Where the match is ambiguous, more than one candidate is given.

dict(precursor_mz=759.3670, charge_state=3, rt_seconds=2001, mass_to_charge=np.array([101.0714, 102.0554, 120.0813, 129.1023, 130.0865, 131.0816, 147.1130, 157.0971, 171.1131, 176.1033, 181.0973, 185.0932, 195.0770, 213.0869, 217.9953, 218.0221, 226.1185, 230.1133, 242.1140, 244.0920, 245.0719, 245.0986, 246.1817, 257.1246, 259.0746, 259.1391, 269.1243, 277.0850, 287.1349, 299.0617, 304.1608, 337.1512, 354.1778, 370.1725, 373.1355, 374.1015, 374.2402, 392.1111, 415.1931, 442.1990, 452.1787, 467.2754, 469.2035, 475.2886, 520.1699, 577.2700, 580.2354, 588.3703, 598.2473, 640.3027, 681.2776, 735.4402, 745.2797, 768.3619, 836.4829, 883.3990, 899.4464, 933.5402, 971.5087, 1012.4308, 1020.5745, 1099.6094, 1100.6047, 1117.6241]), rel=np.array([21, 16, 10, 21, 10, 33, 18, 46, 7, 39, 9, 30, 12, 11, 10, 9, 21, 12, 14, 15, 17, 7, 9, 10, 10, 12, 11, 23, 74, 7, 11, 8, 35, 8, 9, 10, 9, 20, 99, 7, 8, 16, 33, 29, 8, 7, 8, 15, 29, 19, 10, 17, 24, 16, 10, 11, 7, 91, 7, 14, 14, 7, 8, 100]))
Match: GTQQPQQDEM[Oxidation]PSPTFLTQVK [firm, 99%]
PTMs: oxidation on M10; Molecular formula: C97H154N26O35S; Theoretical neutral mass: 2275.0791 Da; Precursor mass error: +0.0 ppm; Cleavages seen: 16 of 19; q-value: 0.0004; Source protein: Apolipoprotein C-II (APOC2, P02655); Taxon: Homo sapiens; Neutral mass: 2275.079 Da; Order not shown by the fragments: G1-Q3, P5-Q6
Annotated peaks: y10 at 1117.62 | b4 at 415.19 | y8 at 933.54 | b3 at 287.13 | internal PS-CO at 157.10 | internal QQP at 354.18 | internal PQQD at 469.20 | a2 at 131.08 | internal PS at 185.09 | y4 at 475.29 | internal PQQDE at 598.25 | internal PQQDEM[Oxidation] at 745.28 | internal EM[Oxidation] at 277.09 | internal QP at 226.12 | y1-H2O at 129.10 | immonium Q at 101.07 | internal DEM[Oxidation] at 392.11 | b6 at 640.30 | y1 at 147.11 | y6 at 735.44 | immonium E at 102.06 | b7 at 768.36 | y8²⁺ at 467.28 | internal QD at 244.09 | y5 at 588.37 | b9 at 1012.43 | y9 at 1020.57 | a3 at 259.14 | internal TQ at 230.11 | b3-H2O at 269.12 | b8 at 883.40 | immonium F at 120.08 | internal DEM[Oxidation]-H2O at 374.10 | internal QQ at 257.12 | y1-NH3 at 130.09 | internal EM[Oxidation]-H2O at 259.07 | y7 at 836.48 | y3 at 374.24 | y2 at 246.18 | internal QDE at 373.14 | internal QDEM[Oxidation] at 520.17 | y10-NH3 at 1100.60 | y10-H2O at 1099.61

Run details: Origin (species): Homo sapiens. Experimental condition: material: HDL from plasma; clinical group: healthy control (potential kidney donor). Protease for the digest: trypsin. Instrument = Q Exactive.